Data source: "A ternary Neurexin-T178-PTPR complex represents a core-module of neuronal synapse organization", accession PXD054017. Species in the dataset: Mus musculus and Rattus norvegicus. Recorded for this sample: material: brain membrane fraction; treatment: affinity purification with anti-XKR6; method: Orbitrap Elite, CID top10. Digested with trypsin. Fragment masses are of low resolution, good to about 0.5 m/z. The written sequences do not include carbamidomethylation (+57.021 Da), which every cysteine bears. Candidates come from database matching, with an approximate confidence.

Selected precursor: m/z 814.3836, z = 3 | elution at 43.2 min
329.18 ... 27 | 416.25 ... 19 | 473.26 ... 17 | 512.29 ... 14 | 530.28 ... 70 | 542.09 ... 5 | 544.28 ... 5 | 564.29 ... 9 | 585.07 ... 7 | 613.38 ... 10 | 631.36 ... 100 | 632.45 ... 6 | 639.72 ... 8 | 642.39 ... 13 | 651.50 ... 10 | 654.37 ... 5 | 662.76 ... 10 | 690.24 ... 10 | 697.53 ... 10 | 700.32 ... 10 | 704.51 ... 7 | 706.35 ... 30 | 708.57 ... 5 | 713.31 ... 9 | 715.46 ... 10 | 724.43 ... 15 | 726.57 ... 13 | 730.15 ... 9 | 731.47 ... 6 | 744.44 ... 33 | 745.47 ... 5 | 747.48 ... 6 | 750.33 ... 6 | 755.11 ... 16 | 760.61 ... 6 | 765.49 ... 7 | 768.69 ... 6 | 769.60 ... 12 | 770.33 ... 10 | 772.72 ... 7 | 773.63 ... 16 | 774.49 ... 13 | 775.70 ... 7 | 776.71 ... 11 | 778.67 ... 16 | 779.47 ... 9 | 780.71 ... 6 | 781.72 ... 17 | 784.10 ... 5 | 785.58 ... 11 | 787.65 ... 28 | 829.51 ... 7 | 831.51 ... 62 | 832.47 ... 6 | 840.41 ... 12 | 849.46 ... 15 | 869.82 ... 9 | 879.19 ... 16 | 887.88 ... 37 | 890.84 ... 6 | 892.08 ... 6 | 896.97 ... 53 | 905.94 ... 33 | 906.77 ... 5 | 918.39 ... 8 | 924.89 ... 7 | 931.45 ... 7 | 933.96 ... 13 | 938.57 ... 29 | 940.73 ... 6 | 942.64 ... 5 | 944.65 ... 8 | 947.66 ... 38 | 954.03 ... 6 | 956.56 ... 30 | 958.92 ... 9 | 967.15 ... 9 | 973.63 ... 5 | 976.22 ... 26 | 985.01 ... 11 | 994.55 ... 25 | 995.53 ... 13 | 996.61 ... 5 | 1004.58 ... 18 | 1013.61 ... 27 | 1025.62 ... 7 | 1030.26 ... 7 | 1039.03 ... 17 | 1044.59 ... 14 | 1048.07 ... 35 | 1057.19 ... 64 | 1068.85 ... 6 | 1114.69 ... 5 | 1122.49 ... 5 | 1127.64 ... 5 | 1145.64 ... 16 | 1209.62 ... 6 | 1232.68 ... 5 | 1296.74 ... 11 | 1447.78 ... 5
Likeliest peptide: GTLTSHCSSLTSSQYSLTGGSPGR, almost certain
Formula: C99H161N31O39S
Mass error: +0.0 ppm
Explained intensity: 59%
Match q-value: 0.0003
Protein match: Leucine rich adaptor protein 1 (Lurap1, Q9D6I9)
Position in protein: 98-121
Taxon: Mus musculus
Measured neutral mass: 2440.129 Da
Peak identities:
mz,ion
329.18,y(3)
416.25,y(4)
473.26,y(5)
530.28,y(6)
631.36,y(7)
744.44,y(8)
831.51,y(9)
994.55,y(10)
1122.49,y(11)
1209.62,y(12)
1296.74,y(13)
931.45,b(9)
1044.59,b(10)
1145.64,b(11)
1232.68,b(12)
1447.78,b(14)
724.43,b(14)^2+
849.46,b(16)^2+
905.94,b(17)^2+
956.56,b(18)^2+
985.01,b(19)^2+
1013.61,b(20)^2+
1057.19,b(21)^2+
512.29,y(6)-H2O
613.38,y(7)-H2O
1127.64,b(11)-H2O
651.50,b(13)-H2O^2+
715.46,b(14)-H2O^2+
840.41,b(16)-H2O^2+
896.97,b(17)-H2O^2+
947.66,b(18)-H2O^2+
976.22,b(19)-H2O^2+
1004.58,b(20)-H2O^2+
1048.07,b(21)-H2O^2+
632.45,y(7) isotope
745.47,y(8) isotope
832.47,y(9) isotope
995.53,y(10) isotope